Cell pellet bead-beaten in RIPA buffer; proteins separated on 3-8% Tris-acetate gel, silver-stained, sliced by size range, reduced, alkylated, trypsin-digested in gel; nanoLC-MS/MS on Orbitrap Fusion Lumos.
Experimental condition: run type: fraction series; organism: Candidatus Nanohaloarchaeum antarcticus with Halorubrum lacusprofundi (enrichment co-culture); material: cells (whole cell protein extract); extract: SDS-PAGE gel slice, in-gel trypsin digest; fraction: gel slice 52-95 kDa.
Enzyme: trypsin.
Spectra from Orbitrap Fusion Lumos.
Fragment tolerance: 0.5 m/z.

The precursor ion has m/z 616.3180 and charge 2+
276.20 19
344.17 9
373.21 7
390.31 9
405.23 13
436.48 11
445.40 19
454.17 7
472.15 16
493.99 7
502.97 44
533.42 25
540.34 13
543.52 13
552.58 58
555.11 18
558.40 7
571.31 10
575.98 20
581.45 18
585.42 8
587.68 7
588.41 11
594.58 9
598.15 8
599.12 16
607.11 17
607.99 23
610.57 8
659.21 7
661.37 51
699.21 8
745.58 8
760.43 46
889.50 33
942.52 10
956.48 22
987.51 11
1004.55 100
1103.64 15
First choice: GAVDEVQKETR
Match confidence: very high
Chemical formula: C50H86N16O20; Monoisotopic mass: 1230.6204 Da; Precursor mass error: +0.8 ppm; Cleavages seen: 9 of 10; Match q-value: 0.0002
Peak labels: 276.20 is y(2), 405.23 is y(3), 436.48 is y(7)-H2O++, 445.40 is y(7)++, 454.17 is b(5)-H2O, 472.15 is b(5), 493.99 is y(8)-H2O++, 502.97 is y(8)++, 533.42 is y(4), 552.58 is y(9)++, 571.31 is b(6), 587.68 is y(10)++, 661.37 is y(5), 760.43 is y(6), 889.50 is y(7), 956.48 is b(9), 987.51 is y(8)-NH3, 1004.55 is y(8), 1103.64 is y(9)